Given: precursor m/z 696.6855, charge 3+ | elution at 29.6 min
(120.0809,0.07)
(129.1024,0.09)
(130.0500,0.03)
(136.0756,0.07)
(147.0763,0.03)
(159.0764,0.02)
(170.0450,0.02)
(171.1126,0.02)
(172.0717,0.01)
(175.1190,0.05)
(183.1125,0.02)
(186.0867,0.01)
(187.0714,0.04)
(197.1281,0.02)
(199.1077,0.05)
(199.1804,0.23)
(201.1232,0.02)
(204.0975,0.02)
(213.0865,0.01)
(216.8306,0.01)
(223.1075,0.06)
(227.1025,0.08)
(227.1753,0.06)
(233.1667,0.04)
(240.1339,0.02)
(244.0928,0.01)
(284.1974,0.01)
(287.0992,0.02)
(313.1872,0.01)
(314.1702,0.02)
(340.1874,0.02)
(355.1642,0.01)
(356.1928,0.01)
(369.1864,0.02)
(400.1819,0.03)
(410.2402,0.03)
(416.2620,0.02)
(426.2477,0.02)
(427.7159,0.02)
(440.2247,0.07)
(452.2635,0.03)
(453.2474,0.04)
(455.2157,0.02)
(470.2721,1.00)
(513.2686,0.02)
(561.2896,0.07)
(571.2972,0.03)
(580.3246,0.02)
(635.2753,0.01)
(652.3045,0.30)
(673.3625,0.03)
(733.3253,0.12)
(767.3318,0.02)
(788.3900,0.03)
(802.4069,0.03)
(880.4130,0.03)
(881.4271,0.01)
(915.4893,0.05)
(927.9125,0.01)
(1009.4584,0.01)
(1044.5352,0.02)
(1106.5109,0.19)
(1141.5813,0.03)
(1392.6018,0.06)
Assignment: LLGNDPELDPDRPADPPTR, fairly high
Chemical formula: C89H142N26O32
Calculated mass: 2087.0283 Da
Precursor error: +3.0 ppm
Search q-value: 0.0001
Protein: Hyaluronan/mRNA-binding protein domain-containing protein (AA0117_g3783, A0A177DUY8)
Residues: 12-30
Measured neutral mass: 2087.035 Da
Residues the ladder does not order: N4-D5, P6-D9, P10-D15, P16-T18
Labelled peaks: 159.0764 [AD-CO internal], 171.1126 [LG internal], 172.0717 [GN internal], 175.1190 [y1], 187.0714 [AD internal], 199.1077 [PT internal], 199.1804 [a2], 213.0865 [DP internal], 227.1025 [PE internal], 227.1753 [b2], 284.1974 [b3], 287.0992 [GND internal], 340.1874 [PEL internal], 356.1928 [y3-NH3], 369.1864 [PDR internal], 400.1819 [LGND internal], 440.2247 [DRPA internal], 452.2635 [y4-H2O], 453.2474 [y4-NH3], 455.2157 [DPEL internal], 470.2721 [y4], 513.2686 [b5], 561.2896 [y10²⁺], 652.3045 [PDRPAD internal], 788.3900 [y14²⁺]

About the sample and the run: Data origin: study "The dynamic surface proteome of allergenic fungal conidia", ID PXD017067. Conditions of this sample: organism: Alternaria alternata; material: resting conidia. Protease used: trypsin. The experiment used Q Exactive as its mass spectrometer.